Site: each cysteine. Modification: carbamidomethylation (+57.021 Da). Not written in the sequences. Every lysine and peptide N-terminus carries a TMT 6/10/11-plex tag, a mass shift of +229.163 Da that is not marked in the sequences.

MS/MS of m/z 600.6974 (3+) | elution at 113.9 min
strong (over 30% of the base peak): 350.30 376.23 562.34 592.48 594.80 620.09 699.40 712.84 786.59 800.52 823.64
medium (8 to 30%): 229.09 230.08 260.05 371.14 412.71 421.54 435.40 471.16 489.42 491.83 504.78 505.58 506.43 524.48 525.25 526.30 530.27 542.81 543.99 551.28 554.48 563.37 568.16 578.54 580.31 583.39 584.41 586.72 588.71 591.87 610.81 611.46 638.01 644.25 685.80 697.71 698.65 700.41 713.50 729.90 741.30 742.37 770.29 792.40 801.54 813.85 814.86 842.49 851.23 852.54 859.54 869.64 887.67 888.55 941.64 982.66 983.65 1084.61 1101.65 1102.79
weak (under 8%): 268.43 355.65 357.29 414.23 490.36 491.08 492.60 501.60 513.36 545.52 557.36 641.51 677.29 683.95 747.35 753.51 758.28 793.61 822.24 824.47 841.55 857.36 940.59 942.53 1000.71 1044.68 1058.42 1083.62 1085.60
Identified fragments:
562.34: y2
376.23: y1
594.80: parent-H2O^3
350.30: y3^2
620.09: b10^2
699.40: y3
800.52: y4 or b6
712.84: b11^2
563.37: y2 iso1
713.50: b5
1101.65: b9
1102.79: b9 iso1
551.28: b9^2
700.41: y3 iso1
729.90: y11^2
435.40: b7-H2O^2
491.83: b8-H2O^2 or y6-H2O^2
414.23: b2
513.36: b3
1083.62: b9-H2O
Peptide: LAVLSSSLTHWK
Probability correct: 99%
Bonds covered: 7 of 11
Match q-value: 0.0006
Protein: Ragulator complex protein LAMTOR1 (LAMTOR1, Q6IAA8)
Measured neutral mass: 1799.070 Da

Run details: Organism: Homo sapiens. Sample details: fraction: 18. Proteolytic enzyme: trypsin. Which instrument and fragmentation? Orbitrap Fusion Lumos and CID. Fragment masses are of low resolution, good to about 0.5 m/z.